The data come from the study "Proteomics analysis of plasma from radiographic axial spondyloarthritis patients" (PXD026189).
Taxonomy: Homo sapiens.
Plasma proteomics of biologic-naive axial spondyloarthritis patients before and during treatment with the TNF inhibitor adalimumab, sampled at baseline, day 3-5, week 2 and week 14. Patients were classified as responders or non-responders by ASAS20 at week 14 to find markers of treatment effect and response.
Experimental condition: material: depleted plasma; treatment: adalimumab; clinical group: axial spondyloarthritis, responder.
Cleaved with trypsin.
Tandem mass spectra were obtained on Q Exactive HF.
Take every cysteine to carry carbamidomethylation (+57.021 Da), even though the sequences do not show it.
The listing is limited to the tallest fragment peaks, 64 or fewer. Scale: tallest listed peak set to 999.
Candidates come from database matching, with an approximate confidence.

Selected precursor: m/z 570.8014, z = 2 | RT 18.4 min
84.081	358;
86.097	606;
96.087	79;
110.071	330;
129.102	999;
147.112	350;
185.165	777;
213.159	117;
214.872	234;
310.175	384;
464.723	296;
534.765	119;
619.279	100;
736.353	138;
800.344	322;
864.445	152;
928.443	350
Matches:
1. LVKDM[+15.9949]VEYK [almost certain]
Formula: C51H85N11O16S
Bonds covered: 4 of 8
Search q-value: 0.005
Protein match: Afamin (AFM, P43652)
Location: 66-74
Organism: Homo sapiens
Observed mass: 1139.588 Da
Residues the ladder does not order: L1-V2, D4-E7
Fragment annotation: 129.102 [y_1-H2O], 185.165 [a_2], 86.097 [imm L/I], 310.175 [y_2], 84.081 [imm K-NH3], 147.112 [y_1], 928.443 [y_7], 800.344 [y_6], 464.723 [y_7++], 864.445 [y_7-CH4SO], 736.353 [y_6-CH4SO], 213.159 [b_2]